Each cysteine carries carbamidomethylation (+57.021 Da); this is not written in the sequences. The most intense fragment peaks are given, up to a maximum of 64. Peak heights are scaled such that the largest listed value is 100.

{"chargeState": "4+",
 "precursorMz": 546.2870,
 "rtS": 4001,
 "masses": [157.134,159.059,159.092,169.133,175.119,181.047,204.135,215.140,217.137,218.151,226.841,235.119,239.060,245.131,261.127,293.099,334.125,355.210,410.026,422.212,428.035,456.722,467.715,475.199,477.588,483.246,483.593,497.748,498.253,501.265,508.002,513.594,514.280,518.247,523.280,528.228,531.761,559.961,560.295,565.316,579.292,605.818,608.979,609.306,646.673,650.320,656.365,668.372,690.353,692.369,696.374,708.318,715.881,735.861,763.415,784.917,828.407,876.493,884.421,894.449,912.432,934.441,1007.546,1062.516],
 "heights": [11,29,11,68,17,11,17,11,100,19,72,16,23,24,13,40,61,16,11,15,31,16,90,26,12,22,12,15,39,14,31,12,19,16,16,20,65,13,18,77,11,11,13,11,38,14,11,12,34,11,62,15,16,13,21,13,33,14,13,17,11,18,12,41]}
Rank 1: IMLEQHAIAIPHCEAIHAK
Confidence: confident, 99%
Modifications: only the fixed ones; Calculated mass: 2181.1187 Da; Share of listed intensity explained: 29%; Backbone bonds with an ion: 11 of 18; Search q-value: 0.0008; Protein: PTS system galactitol-specific EIIA component (gatA, P69814); Termini: one end was not made by the enzyme; Order not fixed by the main ion series: E4-Q5, A7-A9, P11-H12, E14-I16, A18-K19
Explained peaks: a2+ at 217.137 | y2+ at 218.151 | b2+ at 245.131 | y3+ at 355.210 | y13+++ at 477.588 | y14+++ at 523.280 | y9++ at 531.761 | y10-H2O++ at 579.292 | y16+++ at 608.979 | y17+++ at 646.673 | y6+ at 668.372 | y18+++ at 690.353 | int. PHCEAI at 708.318 | y13++ at 715.881 | y7+ at 828.407 | b9+ at 1007.546 | y9+ at 1062.516

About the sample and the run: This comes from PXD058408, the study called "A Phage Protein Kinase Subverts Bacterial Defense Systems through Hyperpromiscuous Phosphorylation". Sample origin: Escherichia coli. Recorded for this sample: material: cells. Proteins were digested with trypsin. Fragmentation technique: HCD.